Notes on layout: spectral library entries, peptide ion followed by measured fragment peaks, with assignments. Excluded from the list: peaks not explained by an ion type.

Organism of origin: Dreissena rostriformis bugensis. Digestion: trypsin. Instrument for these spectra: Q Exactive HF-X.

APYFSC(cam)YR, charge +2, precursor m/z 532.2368
120.081,23.56 imm(F)
133.043,7.46 imm(C(cam))
136.076,52.64 imm(Y)
141.102,44.07 a2
158.092,6.39 y1-NH3
169.097,36.91 b2
175.119,29.47 y1
233.129,49.78 internal PY-CO
261.123,20.91 internal PY
321.157,8.28 y2-NH3
332.160,5.90 b3
496.720,10.54 y7++
498.210,8.30 y3
585.244,51.61 y4
714.303,4.45 y5-H2O
732.312,99.85 y5
895.376,100.00 y6
992.422,7.22 y7
P(correct): 99%

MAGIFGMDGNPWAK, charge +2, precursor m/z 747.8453
101.072,5.62 internal AG-CO
104.053,18.85 imm(M)
120.081,44.60 imm(F)
129.066,4.65 internal AG
129.102,19.20 y1-H2O
130.087,4.57 y1-NH3
143.118,29.74 internal GI-CO
147.113,12.68 y1
159.091,6.40 imm(W)
171.112,6.56 internal GI
175.090,28.32 a2
203.085,54.30 b2
212.103,5.43 internal NP
218.149,9.99 y2
233.165,7.56 internal IF-CO
242.151,11.27 internal AGI
256.144,7.32 internal PW-CO
260.106,100.00 b3
261.158,6.11 internal IF
284.139,11.84 internal PW
318.181,5.77 internal GIF
345.196,51.71 a4
355.175,14.45 b4-H2O
373.188,12.94 b4
404.226,6.12 y3
501.283,81.10 y4
615.326,5.59 y5
672.346,21.36 y6
787.368,20.46 y7
918.414,11.91 y8
975.432,49.85 y9
1122.498,48.88 y10
1292.596,6.16 y12
P(correct): 99%

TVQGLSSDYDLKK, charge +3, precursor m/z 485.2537
101.071,20.86 imm(Q)
129.102,57.86 y1-H2O
130.087,13.32 y1-NH3
136.076,37.77 imm(Y)
147.113,27.15 y1
173.129,100.00 a2
183.113,7.10 b2-H2O
201.124,61.87 b2
275.207,10.89 y2
299.171,5.18 internal QGL
388.293,7.48 y3
618.319,6.82 y11-H2O++
618.813,7.75 y11-NH3++
666.384,8.71 y5
781.411,6.70 y6
868.440,11.47 y7
955.473,16.35 y8
P(correct): 99%

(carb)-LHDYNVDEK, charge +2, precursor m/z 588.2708
102.055,16.25 imm(E)
110.072,82.67 imm(H)
129.102,100.00 a1
130.086,36.87 y1-NH3
136.076,47.55 imm(Y)
147.113,61.25 y1
258.145,53.71 y2-H2O
276.156,37.19 y2
294.153,23.54 b2
510.224,42.72 y8++
767.357,23.11 y6
882.389,37.85 y7
P(correct): 90%